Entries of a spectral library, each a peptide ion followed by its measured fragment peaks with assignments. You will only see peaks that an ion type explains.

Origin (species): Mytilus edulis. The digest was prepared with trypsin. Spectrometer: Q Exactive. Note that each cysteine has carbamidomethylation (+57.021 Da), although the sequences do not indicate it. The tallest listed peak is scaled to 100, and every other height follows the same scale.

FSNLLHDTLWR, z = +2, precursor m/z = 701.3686
[110.071,43] <immonium H>
[120.081,69] <immonium F>
[159.091,33] <immonium W>
[175.119,31] <y1>
[187.143,10] <TL-CO internal>
[197.127,6] <TL-H2O internal>
[200.139,15] <NL-CO internal>
[202.082,12] <SN internal>
[207.113,10] <a2>
[215.139,14] <TL internal>
[228.134,8] <NL internal>
[235.107,9] <b2>
[251.150,5] <LH internal>
[253.092,7] <HD internal>
[315.166,11] <SNL internal>
[331.139,18] <b3-H2O>
[344.171,6] <y2-NH3>
[349.150,36] <b3>
[361.197,8] <y2>
[414.210,25] <b7++>
[434.237,11] <a4>
[462.235,12] <b4>
[467.224,8] <LHDT internal>
[470.753,7] <y7++>
[474.282,3] <y3>
[527.290,7] <y8++>
[584.315,8] <y9++>
[627.835,11] <y10++>
[690.356,43] <y5>
[692.858,3] <precursor-NH3++>
[827.414,100] <b7>
[923.471,6] <y7-NH3>
[940.499,72] <y7>
[1053.593,12] <y8>
[1167.638,11] <y9>
Reliability: confident, 99%

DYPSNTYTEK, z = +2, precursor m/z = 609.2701
[84.045,17] <immonium E-H2O>
[84.081,47] <immonium K-NH3>
[87.055,9] <immonium N>
[102.055,10] <immonium E>
[129.102,70] <y1-H2O>
[130.086,28] <y1-NH3>
[136.076,48] <immonium Y>
[147.113,53] <y1>
[251.102,100] <a2>
[258.144,8] <y2-H2O>
[276.155,4] <y2>
[279.098,4] <b2>
[281.124,7] <PSN-H2O internal>
[299.135,8] <PSN internal>
[377.203,13] <y3>
[400.183,9] <PSNT internal>
[461.711,4] <y8-NH3++>
[470.224,38] <y8++>
[540.265,10] <y4>
[600.258,4] <precursor-H2O++>
[641.308,10] <y5>
[755.354,23] <y6>
[842.390,56] <y7>
[922.414,4] <y8-NH3>
[939.440,41] <y8>
Reliability: confident, 99%